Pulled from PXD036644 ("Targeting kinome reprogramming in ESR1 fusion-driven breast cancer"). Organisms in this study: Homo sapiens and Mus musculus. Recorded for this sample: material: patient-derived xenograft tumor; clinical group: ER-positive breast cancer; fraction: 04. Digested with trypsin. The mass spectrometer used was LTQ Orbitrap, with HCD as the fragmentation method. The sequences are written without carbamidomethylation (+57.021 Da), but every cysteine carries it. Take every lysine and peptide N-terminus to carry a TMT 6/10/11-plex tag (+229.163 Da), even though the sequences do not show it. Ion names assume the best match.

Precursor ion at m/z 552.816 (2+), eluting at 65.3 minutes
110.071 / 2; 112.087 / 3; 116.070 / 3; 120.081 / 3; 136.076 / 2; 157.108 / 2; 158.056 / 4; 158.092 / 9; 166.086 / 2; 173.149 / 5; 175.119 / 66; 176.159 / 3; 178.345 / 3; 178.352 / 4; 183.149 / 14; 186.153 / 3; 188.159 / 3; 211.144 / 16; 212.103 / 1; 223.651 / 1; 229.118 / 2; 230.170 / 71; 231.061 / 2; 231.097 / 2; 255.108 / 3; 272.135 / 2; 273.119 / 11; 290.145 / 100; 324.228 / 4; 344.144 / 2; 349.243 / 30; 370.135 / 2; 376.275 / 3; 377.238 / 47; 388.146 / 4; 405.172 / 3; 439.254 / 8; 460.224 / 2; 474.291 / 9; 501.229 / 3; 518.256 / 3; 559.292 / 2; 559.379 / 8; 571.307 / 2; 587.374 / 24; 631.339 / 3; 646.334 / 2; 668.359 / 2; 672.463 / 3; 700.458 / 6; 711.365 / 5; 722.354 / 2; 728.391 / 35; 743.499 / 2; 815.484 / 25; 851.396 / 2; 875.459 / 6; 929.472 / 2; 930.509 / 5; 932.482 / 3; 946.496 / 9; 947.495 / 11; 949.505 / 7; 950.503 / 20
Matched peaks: 175.119 is y1+ +R | 290.145 is y2+ +D | 405.172 is y3+ +D | 518.256 is y4+ +I | 631.339 is y5+ +I | 728.391 is y6+ +P | 377.238 is b1+ +F | 474.291 is b2+ +P | 587.374 is b3+ +I | 700.458 is b4+ +I | 815.484 is b5+ +D | 930.509 is b6+ +D | 157.108 is y1-H2O+ | 158.092 is y1-NH3+ | 272.135 is y2-H2O+ | 273.119 is y2-NH3+ | 388.146 is y3-NH3+ | 501.229 is y4-NH3+ | 711.365 is y6-NH3+ | 349.243 is a1+ | 559.379 is a3+ | 672.463 is a4+ | 183.149 is internal PI-CO | 211.144 is internal PI | 229.118 is internal ID | 231.061 is internal DD | 324.228 is internal PII | 344.144 is internal IDD | 439.254 is internal PIID | 112.087 is imm(R-NH3) | 120.081 is imm(F) | 230.170 is cleaved tag
Assignment: FPIIDDR
Match probability: 99%
Theoretical neutral mass: 1103.6178 Da | Matched intensity: 81% | Backbone bonds with an ion: 6 of 6 | Source protein: Peroxiredoxin-6 (PRDX6, P30041) | Location: 100-106 | Observed mass: 1103.617 Da | Stretches of unproven order: none